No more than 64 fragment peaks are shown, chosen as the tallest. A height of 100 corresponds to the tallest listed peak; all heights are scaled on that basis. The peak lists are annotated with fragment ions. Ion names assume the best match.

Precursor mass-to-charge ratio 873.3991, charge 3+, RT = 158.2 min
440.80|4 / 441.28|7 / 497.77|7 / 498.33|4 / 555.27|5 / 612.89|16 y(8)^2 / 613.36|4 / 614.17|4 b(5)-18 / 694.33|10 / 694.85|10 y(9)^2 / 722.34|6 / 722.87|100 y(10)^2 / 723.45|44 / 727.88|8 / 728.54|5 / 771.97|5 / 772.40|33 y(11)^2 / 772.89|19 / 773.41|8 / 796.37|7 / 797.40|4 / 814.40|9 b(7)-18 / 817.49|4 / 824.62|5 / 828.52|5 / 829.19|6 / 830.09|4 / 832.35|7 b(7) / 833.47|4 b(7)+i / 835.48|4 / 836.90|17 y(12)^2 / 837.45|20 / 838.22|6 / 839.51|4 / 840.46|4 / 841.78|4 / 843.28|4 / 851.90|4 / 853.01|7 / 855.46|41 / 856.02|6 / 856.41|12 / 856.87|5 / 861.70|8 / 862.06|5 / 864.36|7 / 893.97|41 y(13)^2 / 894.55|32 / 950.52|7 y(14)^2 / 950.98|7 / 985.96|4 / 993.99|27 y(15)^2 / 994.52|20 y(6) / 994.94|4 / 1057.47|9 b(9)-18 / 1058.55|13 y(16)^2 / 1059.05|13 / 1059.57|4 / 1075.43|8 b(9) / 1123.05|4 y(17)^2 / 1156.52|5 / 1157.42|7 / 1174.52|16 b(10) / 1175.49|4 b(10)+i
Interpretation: EDEEESLNEVGYDDIGGC(cam)RK(tmtpro)
Reliability: 99%
PTMs: carbamidomethylation on C18 and a TMTpro tag on K20 | Precursor mass error: -0.8 ppm | Bonds covered: 11 of 19 | From protein: Transitional endoplasmic reticulum ATPase (VCP, P55072) | Neutral mass: 2617.175 Da

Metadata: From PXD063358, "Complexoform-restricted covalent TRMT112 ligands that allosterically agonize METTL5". The sample was obtained from Homo sapiens. Chemical proteomic (activity-based protein profiling) study of bicyclopyrrolidine acrylamide stereoprobes to find proteins they engage stereoselectively in human cancer cells, leading to a TRMT112 ligand that acts only in the METTL5 complex. These runs are fractions of one TMT multiplex from protein-directed ABPP in Ramos cells pretreated with non-alkyne competitors or DMSO and then with stereomatched alkyne probes. Conditions of this sample: strain: Ramos; material: cells; extract: streptavidin enrichment of probe-labelled proteins (protein-directed ABPP); method: TMT multiplex, MS3, Orbitrap; multiplexed conditions: DMSO or competitors FWG-1A, FWG-1B, FWG-2A, FWG-2B (50 µM, 3 h) followed by alkyne probes FWG-3A, FWG-3B, FWG-4A, FWG-4B (10 µM, 1 h); fraction: 02. The proteins were cleaved with trypsin. For these spectra the fragmentation method was CID. Expect fragment mass errors of up to 0.5 m/z.